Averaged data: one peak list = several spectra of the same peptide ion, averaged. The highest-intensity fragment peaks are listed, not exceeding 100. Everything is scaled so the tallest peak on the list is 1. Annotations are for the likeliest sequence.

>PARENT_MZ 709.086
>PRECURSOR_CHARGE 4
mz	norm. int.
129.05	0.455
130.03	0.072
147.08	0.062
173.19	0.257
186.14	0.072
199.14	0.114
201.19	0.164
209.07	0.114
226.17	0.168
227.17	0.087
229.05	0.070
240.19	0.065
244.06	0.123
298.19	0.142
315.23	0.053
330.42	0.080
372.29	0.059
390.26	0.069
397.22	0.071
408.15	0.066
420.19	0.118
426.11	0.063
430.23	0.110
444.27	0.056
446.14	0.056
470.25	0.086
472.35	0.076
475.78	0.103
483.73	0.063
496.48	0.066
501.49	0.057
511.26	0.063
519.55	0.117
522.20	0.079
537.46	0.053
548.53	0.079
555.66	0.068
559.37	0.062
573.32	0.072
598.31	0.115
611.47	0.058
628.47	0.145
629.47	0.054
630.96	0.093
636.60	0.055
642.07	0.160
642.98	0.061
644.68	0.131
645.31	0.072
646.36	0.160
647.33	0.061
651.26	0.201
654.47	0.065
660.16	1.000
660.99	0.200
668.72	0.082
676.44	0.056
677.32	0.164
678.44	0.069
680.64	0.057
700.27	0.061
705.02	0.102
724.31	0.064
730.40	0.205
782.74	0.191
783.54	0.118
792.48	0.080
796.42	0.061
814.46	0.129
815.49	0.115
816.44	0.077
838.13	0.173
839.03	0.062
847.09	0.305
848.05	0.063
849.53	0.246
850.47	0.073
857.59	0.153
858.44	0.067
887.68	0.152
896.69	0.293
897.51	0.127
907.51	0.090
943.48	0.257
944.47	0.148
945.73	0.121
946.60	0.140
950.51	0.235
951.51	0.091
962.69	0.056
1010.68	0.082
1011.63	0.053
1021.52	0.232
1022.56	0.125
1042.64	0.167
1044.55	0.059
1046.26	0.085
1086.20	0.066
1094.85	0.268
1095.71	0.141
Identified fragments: 129.05: y1-H2O, 226.17: b2-H2O, 372.29: b7²⁺, 420.19: y4, 430.23: b4, 472.35: b9²⁺, 475.78: y9²⁺, 646.36: b6, 647.33: b6 M+1, 677.32: y6, 678.44: y6 M+1, 730.40: y21³⁺, 782.74: y15²⁺, 792.48: y7, 814.46: b8, 838.13: y16-H2O²⁺, 847.09: y16²⁺, 849.53: y8, 850.47: y8 M+1, 857.59: b16²⁺, 887.68: y17-H2O²⁺, 896.69: y17²⁺, 943.48: b9, 944.47: b9 M+1, 950.51: y9, 951.51: y9 M+1, 1010.68: y19²⁺, 1021.52: y10, 1022.56: y10 M+1, 1042.64: b10, 1046.26: y20²⁺, 1094.85: y21²⁺
Possible identities:
  DKGESEPAEVVEGKEEVATGDEKGSEK | confident
Modifications: none
Intensity explained: 43%

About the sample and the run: This one is from Zea mays. Note that fragmentation was by HCD. Fragments were measured at unit resolution, so match them within 0.5 m/z.